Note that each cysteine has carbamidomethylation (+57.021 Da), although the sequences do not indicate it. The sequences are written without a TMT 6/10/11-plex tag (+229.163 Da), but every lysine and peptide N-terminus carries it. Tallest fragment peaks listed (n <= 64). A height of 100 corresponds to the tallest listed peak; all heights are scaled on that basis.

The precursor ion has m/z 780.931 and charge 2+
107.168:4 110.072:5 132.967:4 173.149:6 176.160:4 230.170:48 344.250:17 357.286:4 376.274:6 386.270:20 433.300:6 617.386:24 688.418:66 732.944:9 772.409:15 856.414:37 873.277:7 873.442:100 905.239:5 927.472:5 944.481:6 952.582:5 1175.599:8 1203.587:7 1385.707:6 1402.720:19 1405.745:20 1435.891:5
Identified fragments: y(1) +K (376.27), y(2) +G (433.30), y(4) +PS (617.39), y(5) +A (688.42), y(9) (1175.60), b(1) +R (386.27), b(5) (873.44), b(6) +A (944.48), b(5)-NH3 (856.41), p-NH3++ (772.41), intact tag (230.17)
Interpretation: RGEWDAPSGK
Assignment confidence: firm, 99%
Modified residues: only the fixed ones | Chemical formula: C63[13C]8H111N17[15N]2O20 | Monoisotopic mass: 1559.8462 Da | Backbone bonds with an ion: 5 of 9 | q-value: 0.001 | Observed mass: 1559.847 Da

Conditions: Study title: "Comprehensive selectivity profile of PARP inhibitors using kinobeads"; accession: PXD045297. Species: Homo sapiens. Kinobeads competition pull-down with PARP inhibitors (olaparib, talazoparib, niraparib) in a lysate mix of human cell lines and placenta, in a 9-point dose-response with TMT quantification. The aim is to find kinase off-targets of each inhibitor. Digestion was done with trypsin.